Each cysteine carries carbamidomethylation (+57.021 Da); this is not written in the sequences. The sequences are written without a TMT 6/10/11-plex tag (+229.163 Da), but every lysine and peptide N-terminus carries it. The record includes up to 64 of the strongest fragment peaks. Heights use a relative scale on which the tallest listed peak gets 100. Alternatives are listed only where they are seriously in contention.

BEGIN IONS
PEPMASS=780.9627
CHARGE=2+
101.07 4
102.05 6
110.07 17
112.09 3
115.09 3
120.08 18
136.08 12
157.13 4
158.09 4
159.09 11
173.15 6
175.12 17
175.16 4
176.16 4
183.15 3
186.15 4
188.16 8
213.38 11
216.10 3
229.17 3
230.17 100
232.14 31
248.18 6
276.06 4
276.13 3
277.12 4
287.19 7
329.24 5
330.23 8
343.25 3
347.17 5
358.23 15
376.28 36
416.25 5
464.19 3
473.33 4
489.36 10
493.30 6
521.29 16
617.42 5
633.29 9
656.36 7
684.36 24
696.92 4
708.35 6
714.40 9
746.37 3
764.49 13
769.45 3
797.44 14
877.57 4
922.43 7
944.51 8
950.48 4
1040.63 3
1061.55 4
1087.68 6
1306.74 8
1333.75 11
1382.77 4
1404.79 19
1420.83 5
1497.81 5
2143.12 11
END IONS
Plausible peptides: {"YQYLFQIK": 0.65, "YQYFLQIK": 0.10}
These differ by one swap of neighbours.
Measured neutral mass: 1559.911 Da
Marked peaks for the leading candidate: 101.07 is imm. Q, 120.08 is imm. F, 136.08 is imm. Y, 230.17 is whole tag, 376.28 is y1, 489.36 is y2, 493.30 is a2, 521.29 is b2, 617.42 is y3, 656.36 is a3, 684.36 is b3, 764.49 is y4, 769.45 is a4, 797.44 is b4, 877.57 is y5, 944.51 is b5, 1040.63 is y6

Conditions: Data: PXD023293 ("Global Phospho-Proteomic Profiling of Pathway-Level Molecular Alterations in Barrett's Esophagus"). The sample comes from Homo sapiens. The sample: material: esophageal biopsy; multiplexed: Barrett's esophagus, paired adjacent normal and non-Barrett's control biopsies. Proteins were subjected to digestion with trypsin. Note that the instrument was Q Exactive HF-X. Multiply charged fragments may be listed at their singly charged m/z, since the data were charge-deconvoluted.